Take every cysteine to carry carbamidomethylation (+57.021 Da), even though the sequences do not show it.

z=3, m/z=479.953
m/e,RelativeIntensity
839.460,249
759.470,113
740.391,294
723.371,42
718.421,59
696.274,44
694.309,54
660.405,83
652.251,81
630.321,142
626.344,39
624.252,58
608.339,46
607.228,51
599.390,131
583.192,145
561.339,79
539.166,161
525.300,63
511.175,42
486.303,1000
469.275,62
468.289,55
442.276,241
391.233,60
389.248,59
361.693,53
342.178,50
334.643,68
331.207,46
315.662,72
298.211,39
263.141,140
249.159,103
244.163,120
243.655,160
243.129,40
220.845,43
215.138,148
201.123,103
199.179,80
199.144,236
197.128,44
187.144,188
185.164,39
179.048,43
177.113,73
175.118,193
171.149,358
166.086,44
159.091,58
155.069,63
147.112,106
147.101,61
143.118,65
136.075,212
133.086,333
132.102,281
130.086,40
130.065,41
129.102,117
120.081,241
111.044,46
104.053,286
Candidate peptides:
#1 KPDALTNVLPTLR (99%)
Mods: none | Calculated mass: 1436.8351 Da | Cleavages seen: 7 of 12 | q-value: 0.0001 | Observed mass: 1436.837 Da | Order not fixed by the main ion series: K1-L5, T11-L12
Fragment annotation: y1 (175.118), y4²⁺ (243.655), b7-H2O²⁺ (361.693), y3 (389.248), y4-H2O (468.289), y4-NH3 (469.275), y4 (486.303), b5 (525.300), y5 (599.390), b6-H2O (608.339), b6 (626.344), b7-NH3 (723.371), b7 (740.391), b8 (839.460)
Looks chimeric with: VVVVGIFPK/2 at m/z 479.31, with y1 (147.112), b2 (199.144), y2 (244.163), b3 (298.211), y3 (391.233), y5 (561.339), y6 (660.405), y7 (759.470)

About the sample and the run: The analysed material came from Arabidopsis thaliana. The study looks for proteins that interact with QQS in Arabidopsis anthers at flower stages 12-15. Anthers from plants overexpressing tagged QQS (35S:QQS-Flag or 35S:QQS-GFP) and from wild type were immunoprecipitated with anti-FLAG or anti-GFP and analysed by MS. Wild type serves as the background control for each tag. Recorded for this sample: material: anthers; time: flower stage 12-15; genotype: QQS overexpression (35S:QQS-GFP); extract: anti-GFP immunoprecipitation. Proteins were proteolysed with trypsin. Instrument: LTQ (fragmentation by HCD).